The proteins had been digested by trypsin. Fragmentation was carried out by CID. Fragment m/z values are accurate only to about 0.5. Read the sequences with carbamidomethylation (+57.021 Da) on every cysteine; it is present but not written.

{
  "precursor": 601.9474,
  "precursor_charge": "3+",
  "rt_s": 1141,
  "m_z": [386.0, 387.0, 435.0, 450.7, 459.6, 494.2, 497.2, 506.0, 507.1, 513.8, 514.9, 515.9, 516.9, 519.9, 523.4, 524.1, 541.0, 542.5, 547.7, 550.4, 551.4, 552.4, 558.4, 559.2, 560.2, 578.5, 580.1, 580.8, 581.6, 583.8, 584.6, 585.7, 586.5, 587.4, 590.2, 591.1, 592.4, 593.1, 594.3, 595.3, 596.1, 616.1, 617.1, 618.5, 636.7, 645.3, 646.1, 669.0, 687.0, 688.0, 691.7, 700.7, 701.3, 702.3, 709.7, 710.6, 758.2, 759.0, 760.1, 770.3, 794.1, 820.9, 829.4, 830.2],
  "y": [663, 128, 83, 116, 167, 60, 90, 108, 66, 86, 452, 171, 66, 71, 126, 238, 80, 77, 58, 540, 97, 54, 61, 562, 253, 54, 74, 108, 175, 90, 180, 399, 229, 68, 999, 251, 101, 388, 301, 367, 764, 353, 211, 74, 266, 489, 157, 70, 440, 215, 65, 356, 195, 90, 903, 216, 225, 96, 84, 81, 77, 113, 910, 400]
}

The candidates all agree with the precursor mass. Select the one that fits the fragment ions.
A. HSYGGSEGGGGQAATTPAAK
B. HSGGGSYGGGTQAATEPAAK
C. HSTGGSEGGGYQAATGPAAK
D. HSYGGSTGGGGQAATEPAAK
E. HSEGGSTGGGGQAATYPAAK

Candidate B. Totals of matched b and y ions: 6 for A, 18 for B, 7 for C, 13 for D and 9 for E.

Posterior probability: 0.99
Annotated peaks: b19 2+ at 829.4, b16 2+ at 709.7, prec-H2O 3+ at 596.1, y4 at 386.0, b13 2+ at 559.2, b15 2+ at 645.3, y7 at 687.0, y6 at 616.1, y8 at 758.2, y7 isotope at 688.0, b11 2+ at 459.6, y4 isotope at 387.0, b12 2+ at 523.4, b11-H2O 2+ at 450.7, y10 2+ at 494.2